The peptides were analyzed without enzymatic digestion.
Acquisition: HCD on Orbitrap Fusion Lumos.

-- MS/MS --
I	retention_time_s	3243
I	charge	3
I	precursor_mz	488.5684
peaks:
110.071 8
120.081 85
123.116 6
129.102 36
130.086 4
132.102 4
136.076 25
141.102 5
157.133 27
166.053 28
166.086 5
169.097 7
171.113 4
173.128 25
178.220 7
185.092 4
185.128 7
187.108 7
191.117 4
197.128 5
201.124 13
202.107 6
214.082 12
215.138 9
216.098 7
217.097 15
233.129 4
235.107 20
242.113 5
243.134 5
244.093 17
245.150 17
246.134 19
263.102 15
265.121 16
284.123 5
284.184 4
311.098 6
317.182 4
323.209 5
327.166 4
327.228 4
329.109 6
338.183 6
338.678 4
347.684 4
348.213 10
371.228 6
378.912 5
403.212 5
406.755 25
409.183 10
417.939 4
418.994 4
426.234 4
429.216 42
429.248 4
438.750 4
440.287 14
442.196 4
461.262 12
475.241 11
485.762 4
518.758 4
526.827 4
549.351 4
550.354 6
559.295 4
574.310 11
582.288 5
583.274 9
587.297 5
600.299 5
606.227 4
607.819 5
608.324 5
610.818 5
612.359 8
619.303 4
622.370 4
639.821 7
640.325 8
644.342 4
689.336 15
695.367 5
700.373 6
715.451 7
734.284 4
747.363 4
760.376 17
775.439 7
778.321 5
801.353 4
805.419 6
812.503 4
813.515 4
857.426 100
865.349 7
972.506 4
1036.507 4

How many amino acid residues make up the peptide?
Number of residues: 13.

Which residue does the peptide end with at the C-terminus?
It is tyrosine (Y).

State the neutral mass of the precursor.
(m/z − 1.00728) × 3 = 1462.683 Da.

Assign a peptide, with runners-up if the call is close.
{"FDGSSLPADVHRY": 0.99}

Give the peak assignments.
immonium H (110.071), immonium F (120.081), immonium Y (136.076), a2 (235.107), b2 (263.102), internal PAD (284.123), y2 (338.183), y7^2 (429.216), y3 (475.241), y8^2 (485.762), y4 (574.310), y5 (689.336), y6 (760.376), y7 (857.426)